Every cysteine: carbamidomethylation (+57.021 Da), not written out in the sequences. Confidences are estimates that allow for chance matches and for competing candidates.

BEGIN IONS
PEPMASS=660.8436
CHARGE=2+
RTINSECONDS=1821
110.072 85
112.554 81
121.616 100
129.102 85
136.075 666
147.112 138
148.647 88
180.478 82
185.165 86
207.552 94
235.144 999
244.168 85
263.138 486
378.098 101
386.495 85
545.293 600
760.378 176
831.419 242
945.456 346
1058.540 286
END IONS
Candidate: YVINASQPVSDK
Certainty: confident, 99%
Chemical formula: C58H93N15O20 | Mass error: +0.4 ppm | Backbone bonds with an ion: 6 of 11 | From protein: Ribosomal protein L22e (ASPBRDRAFT_117328, A0A1L9UWA8) | Location: 13-24 | Species: Aspergillus brasiliensis
Fragment assignments: 129.102 is y1-H2O, 136.075 is Imm-Y, 147.112 is y1, 235.144 is a2, 263.138 is b2, 545.293 is y5, 760.378 is y7, 831.419 is y8, 945.456 is y9, 1058.540 is y10

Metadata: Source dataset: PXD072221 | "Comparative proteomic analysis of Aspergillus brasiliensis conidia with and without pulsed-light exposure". This one is from Aspergillus brasiliensis CBS 101740. Sample details: strain: CBS 101740; material: conidia; treatment: pulsed light; dose: 1.24 J/cm2. Digestion was done with trypsin. The instrument was Q Exactive HF.